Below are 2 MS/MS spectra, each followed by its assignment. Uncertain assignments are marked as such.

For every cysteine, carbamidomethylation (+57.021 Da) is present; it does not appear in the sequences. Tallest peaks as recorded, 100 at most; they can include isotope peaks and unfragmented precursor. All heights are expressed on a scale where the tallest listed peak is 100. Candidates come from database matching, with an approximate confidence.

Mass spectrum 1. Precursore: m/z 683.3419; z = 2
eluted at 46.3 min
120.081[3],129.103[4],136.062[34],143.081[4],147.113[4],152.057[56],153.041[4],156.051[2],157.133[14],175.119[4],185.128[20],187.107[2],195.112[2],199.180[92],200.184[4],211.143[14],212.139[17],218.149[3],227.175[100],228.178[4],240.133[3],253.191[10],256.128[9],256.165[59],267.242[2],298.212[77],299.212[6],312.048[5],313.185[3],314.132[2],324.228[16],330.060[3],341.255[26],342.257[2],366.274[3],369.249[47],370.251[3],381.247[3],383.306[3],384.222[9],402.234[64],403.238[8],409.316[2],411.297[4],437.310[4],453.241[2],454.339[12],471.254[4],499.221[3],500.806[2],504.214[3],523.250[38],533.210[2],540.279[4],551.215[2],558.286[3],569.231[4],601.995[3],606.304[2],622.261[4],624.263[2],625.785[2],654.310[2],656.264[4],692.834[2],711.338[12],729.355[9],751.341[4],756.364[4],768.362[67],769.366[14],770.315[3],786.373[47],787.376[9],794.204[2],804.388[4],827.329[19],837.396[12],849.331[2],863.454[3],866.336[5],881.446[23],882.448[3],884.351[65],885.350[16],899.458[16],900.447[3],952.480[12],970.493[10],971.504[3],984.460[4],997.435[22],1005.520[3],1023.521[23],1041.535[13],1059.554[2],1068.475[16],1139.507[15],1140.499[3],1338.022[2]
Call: LLAALGGNSS[Phospho]PSAK (prob. 0.98)
Annotation: 227.18: b2+ | 199.18: a2+ | 298.21: b3+ | 884.35: y9+ | 402.23: y4+ | 256.17: internal LAA | 786.37: y9-H3PO4+ | 369.25: b4+ | 341.26: a4+ | 997.44: y10+ | 185.13: internal LA | 827.33: y8+ | 899.46: y10-H3PO4+ | 1068.48: y11+ | 885.35: y9+ M+1 | 1139.51: y12+ | 157.13: internal LA-CO | 1041.54: y12-H3PO4+ | 970.49: y11-H3PO4+ | 729.36: y8-H3PO4+ | 384.22: y4-H2O+ | 256.13: internal PSA | 787.38: y9-H3PO4+ M+1 | 403.24: y4+ M+1 | 299.21: b3+ M+1 | 866.34: y9-H2O+ | 143.08: internal AA | 471.25: y5-H3PO4+ | 228.18: b2+ M+1 | 129.10: y1-H2O+ | 147.11: y1+ | 656.26: y6+ | 200.18: a2+ M+1 | 569.23: y5+ | 971.50: y11-H3PO4+ M+1 | 499.22: y10++ | 370.25: b4+ M+1 | 218.15: y2+ | 558.29: y6-H3PO4+ | 313.19: internal AALG | 342.26: a4+ M+1

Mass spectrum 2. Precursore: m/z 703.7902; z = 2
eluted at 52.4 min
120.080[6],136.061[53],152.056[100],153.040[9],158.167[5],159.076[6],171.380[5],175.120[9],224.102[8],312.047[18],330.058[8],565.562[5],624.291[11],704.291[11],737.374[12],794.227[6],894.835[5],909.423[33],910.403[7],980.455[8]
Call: SAS[Phospho]TAGDIACAFR (prob. 0.55) / SAST[Phospho]AGDIACAFR (prob. 0.35) / S[Phospho]ASTAGDIACAFR (prob. 0.10)
Annotation, taking the likeliest candidate: 909.42: y8+ | 737.37: y6+ | 624.29: y5+ | 175.12: y1+ | 980.46: y9+ | 120.08: F immonium | 159.08: b2+

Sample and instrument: The analysed material came from Homo sapiens. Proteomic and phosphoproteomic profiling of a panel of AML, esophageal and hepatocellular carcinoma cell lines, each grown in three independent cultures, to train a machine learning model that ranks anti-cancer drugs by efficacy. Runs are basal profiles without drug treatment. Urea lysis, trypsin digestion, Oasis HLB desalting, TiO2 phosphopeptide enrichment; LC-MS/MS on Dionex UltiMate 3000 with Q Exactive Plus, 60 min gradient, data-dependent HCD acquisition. Conditions of this sample: material: cancer cell line. Proteolysis: trypsin. Mass spectrometer: Q Exactive Plus. Fragmentation method: HCD.